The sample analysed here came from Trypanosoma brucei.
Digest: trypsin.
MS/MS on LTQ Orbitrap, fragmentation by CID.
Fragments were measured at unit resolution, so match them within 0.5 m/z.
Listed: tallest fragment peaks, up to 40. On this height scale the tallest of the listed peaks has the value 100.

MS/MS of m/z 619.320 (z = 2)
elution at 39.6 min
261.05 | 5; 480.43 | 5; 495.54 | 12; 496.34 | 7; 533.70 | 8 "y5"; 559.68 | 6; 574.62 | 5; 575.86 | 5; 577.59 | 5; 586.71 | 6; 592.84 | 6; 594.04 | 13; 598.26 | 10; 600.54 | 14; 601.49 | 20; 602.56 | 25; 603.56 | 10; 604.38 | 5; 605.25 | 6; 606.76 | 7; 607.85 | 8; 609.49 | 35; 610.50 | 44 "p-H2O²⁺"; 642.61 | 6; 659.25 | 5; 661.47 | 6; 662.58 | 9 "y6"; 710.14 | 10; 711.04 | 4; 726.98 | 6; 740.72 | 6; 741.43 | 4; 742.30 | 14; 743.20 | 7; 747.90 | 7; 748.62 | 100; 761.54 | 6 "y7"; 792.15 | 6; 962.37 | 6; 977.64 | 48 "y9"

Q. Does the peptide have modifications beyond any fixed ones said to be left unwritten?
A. No modification to report.

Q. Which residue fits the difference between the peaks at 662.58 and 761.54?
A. The difference is 98.96, which corresponds to valine (V), residue mass 99.07.

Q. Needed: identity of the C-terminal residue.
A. K, that is, lysine.

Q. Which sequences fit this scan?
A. IFSEVESAVEK [firm]